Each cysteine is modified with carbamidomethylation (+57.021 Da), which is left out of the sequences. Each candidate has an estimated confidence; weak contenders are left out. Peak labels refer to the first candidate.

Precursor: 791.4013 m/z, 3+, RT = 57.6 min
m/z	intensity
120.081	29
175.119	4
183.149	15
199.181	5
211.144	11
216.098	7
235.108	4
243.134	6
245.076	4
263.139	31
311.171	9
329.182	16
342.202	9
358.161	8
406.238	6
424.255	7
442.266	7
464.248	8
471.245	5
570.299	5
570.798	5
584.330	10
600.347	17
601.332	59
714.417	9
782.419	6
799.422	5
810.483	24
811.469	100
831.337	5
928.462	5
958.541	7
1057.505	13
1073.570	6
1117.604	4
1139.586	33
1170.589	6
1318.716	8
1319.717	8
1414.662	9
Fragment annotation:
- 175.119: y1
- 601.332: y5
- 714.417: y6
- 811.469: y7
- 406.238: y7++
- 958.541: y8
- 1073.570: y9
- 342.202: b3
- 584.330: b5
- 799.422: b7
- 928.462: b8
- 1057.505: b9
- 1170.589: b10
- 1414.662: b12
- 199.181: a2
- 183.149: internal PL-CO
- 211.144: internal PL
- 216.098: internal SQ
- 243.134: internal IE
- 245.076: internal ED
- 358.161: internal DIE
- 471.245: internal LDIE
- 120.081: imm F
Candidate: LLDIESQEELEDFPLPTVQ(deam)R
Certainty: almost certain, 99%
Theoretical neutral mass: 2371.1795 Da
Mass error: +1.1 ppm
Protein: Epidermal growth factor receptor kinase substrate 8-like protein 2 (EPS8L2, Q9H6S3)
Protein's organism: Homo sapiens
Residues the ladder does not order: L1-D3, I4-E5, S6-Q7, P16-Q19

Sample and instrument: Sample organism: Homo sapiens. Digestion enzyme: trypsin. Fragmented by HCD.